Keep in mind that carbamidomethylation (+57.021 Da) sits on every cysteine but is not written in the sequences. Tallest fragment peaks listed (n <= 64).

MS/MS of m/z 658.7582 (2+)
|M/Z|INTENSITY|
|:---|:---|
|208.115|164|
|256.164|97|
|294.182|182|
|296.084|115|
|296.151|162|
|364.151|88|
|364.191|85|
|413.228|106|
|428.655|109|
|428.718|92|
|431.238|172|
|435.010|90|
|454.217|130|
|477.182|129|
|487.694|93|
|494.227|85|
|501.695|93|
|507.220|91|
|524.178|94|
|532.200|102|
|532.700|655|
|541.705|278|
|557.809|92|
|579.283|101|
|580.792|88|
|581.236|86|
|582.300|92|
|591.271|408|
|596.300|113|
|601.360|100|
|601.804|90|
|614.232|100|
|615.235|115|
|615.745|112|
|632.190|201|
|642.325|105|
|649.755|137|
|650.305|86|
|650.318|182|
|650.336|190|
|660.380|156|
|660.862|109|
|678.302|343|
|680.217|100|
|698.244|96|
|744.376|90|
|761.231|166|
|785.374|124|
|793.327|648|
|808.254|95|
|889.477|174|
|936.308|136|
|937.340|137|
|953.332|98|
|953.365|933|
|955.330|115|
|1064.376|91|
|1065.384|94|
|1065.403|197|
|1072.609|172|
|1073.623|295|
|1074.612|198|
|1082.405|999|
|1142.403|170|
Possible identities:
* SFECDSCHFK (firm)
Monoisotopic mass: 1315.4962 Da
Precursor error: +4.3 ppm
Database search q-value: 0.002
Measured neutral mass: 1315.502 Da
Specificity: one end was not made by the enzyme
Assigned peaks:
294.182 y2
364.151 b3
413.228 y3-H2O
431.238 y3
477.182 y7++
524.178 b4
532.200 internal SCHF
532.700 y8-H2O++
541.705 y8++
591.271 y4
615.235 y9++
649.755 p-H2O++
678.302 y5
793.327 y6
953.365 y7
1064.376 y8-H2O
1065.384 y8-NH3
1082.405 y8

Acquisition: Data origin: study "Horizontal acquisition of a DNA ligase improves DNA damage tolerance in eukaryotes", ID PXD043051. The sample originates from Adineta vaga. Conditions of this sample: material: whole animal soluble protein extract. Digestion protease: trypsin. Acquisition instrument: timsTOF Pro.